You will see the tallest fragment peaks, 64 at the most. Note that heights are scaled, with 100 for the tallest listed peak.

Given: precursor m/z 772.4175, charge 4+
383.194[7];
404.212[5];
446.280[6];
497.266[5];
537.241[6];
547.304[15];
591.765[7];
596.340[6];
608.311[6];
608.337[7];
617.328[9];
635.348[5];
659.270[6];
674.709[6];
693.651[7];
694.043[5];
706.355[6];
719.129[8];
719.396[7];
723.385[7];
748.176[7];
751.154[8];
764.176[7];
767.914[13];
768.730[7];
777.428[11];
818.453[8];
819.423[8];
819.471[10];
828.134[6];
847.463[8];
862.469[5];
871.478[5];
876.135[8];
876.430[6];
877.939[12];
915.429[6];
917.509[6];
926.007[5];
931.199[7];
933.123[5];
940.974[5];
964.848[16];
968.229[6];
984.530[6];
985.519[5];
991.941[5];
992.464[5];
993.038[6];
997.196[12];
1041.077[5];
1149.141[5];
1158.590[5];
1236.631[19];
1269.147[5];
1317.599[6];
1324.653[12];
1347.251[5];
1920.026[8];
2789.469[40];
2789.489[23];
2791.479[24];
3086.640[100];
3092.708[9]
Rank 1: VPTPNVSVVDLTC(cam)RLAKPASYSAITEAVK
Reliability: low
Alternatives: nothing close
Interpreted peaks:
y5 547.30
b6 608.34
y27(4+) 723.39
parent-18(4+) 767.91
b8-17 777.43
y8 818.45
b24(3+) 847.46
b17-17(2+) 917.51
b17(2+) 926.01
y12 1236.63
y26 2789.49
parent 3086.64

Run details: This one is from Mus musculus. Sample details: material: sperm from caudal epididymis; time: 8 weeks old; multiplexed genotypes: Tmem232 knockout and wild type. enzyme=trypsin. These spectra were measured on timsTOF Pro. Processing: isotope clusters collapsed and converted to charge 1; other peaks left as measured.